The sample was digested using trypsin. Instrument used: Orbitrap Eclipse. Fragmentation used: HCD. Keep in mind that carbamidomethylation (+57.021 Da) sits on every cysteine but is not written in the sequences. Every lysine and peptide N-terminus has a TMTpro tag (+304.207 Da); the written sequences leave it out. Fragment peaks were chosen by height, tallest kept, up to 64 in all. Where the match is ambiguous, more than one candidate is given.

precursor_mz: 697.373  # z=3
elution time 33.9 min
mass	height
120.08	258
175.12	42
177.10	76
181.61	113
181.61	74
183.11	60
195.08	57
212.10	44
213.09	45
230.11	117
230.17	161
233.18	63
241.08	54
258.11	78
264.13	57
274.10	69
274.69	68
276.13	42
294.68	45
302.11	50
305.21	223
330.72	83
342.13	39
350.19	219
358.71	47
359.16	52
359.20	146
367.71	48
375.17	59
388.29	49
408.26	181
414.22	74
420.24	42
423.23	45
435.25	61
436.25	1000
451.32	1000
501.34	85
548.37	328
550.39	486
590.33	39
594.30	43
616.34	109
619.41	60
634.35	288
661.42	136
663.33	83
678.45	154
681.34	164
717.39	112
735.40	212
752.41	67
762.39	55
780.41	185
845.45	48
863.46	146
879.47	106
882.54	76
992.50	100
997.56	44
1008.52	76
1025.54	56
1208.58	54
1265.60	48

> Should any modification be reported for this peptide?
Negative.

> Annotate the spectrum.
451.32: y1+ +K, 550.39: y2+ +V, 678.45: y3+ +Q, 882.54: y5+ +GF, 997.56: y6+ +D, 436.25: b1+ +M, 634.35: b3+ +PT, 735.40: b4+ +T, 863.46: b5+ +Q, 992.50: b6+ +E, 1208.58: b8+ +TD, 1265.60: b9+ +G, 661.42: y3-NH3+, 616.34: b3-H2O+, 717.39: b4-H2O+, 845.45: b5-H2O+, 408.26: a1+, 212.10: int TQ-H2O, 230.11: int TQ, 258.11: int QE, 274.10: int TDG, 276.13: int FQ, 359.16: int TQE, 120.08: imm F, 305.21: tag ion

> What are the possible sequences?
MPTTQETDGFQVK, probability 0.99

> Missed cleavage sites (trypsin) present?
Zero missed sites.

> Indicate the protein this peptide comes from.
SWI/SNF-related matrix-associated actin-dependent regulator of chromatin subfamily D member 2 (SMARCD2, Q92925), residues 277 to 289.

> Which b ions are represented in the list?
b1, b3, b4, b5, b6, b8 and b9.